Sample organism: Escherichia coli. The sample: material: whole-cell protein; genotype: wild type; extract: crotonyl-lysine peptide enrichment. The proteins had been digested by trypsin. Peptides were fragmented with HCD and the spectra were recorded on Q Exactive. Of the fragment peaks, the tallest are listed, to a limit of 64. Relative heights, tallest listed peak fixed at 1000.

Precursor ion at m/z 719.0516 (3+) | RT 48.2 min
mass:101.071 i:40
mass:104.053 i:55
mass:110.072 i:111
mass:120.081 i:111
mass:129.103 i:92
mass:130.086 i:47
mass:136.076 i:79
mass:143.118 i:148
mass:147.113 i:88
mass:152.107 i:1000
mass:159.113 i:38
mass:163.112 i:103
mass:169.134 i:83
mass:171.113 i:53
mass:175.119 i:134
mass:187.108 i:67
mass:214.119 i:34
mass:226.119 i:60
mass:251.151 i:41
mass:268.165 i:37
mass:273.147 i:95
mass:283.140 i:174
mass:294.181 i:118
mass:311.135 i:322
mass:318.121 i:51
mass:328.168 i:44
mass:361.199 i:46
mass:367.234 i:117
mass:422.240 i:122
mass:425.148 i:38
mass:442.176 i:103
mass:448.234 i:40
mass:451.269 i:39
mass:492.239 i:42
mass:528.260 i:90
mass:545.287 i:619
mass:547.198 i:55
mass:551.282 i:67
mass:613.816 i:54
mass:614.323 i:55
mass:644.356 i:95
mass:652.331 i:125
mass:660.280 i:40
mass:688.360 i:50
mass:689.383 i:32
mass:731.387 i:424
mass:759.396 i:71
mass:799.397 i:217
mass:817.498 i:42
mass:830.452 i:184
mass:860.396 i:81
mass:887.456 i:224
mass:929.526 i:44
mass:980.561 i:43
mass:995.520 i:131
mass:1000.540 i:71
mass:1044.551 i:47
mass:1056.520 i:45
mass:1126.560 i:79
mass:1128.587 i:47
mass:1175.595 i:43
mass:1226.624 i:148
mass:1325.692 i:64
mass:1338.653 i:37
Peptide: GLK(cr)TVLHYMDVVSVPLC(cam)R 0.99
Error: +0.0 ppm | Intensity explained: 42% | Cleavages seen: 12 of 17 | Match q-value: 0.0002 | Protein match: N-acetylneuraminate lyase (nanA, P0A6L5) | Order not shown by the fragments: G1-L2, T4-H7, L16-C17
Fragment assignments: {"Imm-M": 104.053, "Imm-H": 110.072, "Imm-Y": 136.076, "a2": 143.118, "b2": 171.113, "y1": 175.119, "y4 2+": 273.147, "y2-NH3": 318.121, "b3": 367.234, "y3": 448.234, "int. TVLH": 451.269, "y4-NH3": 528.260, "y4": 545.287, "int. HYMD": 547.198, "b10 2+": 613.816, "b10 2+ iso1": 614.323, "y5": 644.356, "y6": 731.387, "b7": 817.498, "y7": 830.452, "y8": 929.526, "b8": 980.561, "y9": 1044.551, "y10": 1175.595, "b10": 1226.624, "b11": 1325.692, "y11": 1338.653}